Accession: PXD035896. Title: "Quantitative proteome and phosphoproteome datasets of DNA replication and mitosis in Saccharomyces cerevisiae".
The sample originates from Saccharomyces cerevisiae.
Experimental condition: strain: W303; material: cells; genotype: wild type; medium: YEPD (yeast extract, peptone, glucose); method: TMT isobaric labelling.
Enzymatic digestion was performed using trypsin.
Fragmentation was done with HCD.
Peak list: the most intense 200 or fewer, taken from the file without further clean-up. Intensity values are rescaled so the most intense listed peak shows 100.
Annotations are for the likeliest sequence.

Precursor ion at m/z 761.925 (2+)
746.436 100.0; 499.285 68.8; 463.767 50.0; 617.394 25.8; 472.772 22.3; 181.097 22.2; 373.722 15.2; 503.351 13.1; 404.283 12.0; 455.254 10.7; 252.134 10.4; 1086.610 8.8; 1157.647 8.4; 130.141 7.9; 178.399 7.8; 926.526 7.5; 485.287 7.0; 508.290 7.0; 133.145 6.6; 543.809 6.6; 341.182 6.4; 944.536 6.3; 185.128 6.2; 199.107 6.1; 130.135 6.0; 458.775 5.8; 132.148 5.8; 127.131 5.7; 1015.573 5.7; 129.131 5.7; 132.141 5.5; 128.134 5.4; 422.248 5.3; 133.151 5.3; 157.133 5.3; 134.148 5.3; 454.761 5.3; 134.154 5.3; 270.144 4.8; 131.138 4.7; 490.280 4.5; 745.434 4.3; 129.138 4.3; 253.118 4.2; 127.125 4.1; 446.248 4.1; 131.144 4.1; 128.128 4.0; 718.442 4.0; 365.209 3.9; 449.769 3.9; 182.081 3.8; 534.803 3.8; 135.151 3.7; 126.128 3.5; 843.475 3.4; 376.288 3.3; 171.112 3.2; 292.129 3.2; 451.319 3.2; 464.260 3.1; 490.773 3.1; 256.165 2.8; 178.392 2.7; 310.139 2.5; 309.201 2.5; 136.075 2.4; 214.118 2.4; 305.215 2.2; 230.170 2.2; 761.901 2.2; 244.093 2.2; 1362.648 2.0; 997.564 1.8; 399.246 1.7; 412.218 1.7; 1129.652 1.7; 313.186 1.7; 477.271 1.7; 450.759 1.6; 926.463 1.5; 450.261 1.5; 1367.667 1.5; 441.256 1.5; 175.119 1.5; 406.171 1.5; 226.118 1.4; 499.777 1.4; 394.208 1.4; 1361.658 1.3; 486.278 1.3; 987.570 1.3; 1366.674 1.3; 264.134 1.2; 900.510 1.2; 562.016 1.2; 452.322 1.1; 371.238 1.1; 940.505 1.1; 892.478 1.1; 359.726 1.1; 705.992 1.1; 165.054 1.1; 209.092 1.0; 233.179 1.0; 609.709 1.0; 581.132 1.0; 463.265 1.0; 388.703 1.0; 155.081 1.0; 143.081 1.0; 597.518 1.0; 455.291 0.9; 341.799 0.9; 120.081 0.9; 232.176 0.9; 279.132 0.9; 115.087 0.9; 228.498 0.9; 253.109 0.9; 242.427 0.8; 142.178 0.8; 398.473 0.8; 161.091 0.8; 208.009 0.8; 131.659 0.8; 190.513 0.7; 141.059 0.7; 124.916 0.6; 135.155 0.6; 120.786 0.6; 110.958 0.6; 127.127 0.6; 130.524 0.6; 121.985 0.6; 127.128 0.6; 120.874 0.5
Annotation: 182.081 is y1 | 253.118 is y2 | 404.283 is b1 | 503.351 is b2 | 617.394 is b3 | 746.436 is b4 | 944.536 is b6 | 1015.573 is b7 | 1086.610 is b8 | 1157.647 is b9 | 926.526 is b6-H2O | 997.564 is b7-H2O | 376.288 is a1 | 718.442 is a4 | 1129.652 is a9 | 214.118 is internal AAA | 252.134 is internal PTA-H2O | 256.165 is internal AAL | 270.144 is internal PTA | 341.182 is internal PTAA | 412.218 is internal PTAAA | 136.075 is immonium Y | 305.215 is tag ion | 126.128 is reporter | 127.125 is reporter | 127.127 is reporter | 127.128 is reporter | 127.131 is reporter | 128.128 is reporter | 128.134 is reporter | 129.131 is reporter | 129.138 is reporter | 130.135 is reporter | 130.141 is reporter | 131.138 is reporter | 131.144 is reporter | 132.141 is reporter | 132.148 is reporter | 133.145 is reporter | 133.151 is reporter | 134.148 is reporter | 134.154 is reporter | 135.151 is reporter | 135.155 is reporter
Putative peptide: (+304.21)-VVNEPTAAALAY 99%
Formula: C63[13C]7H112N14[15N]2O21 | Monoisotopic mass: 1521.8363 Da | Share of listed intensity explained: 47% | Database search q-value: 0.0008 | Residues whose order the peaks leave open: P5-T6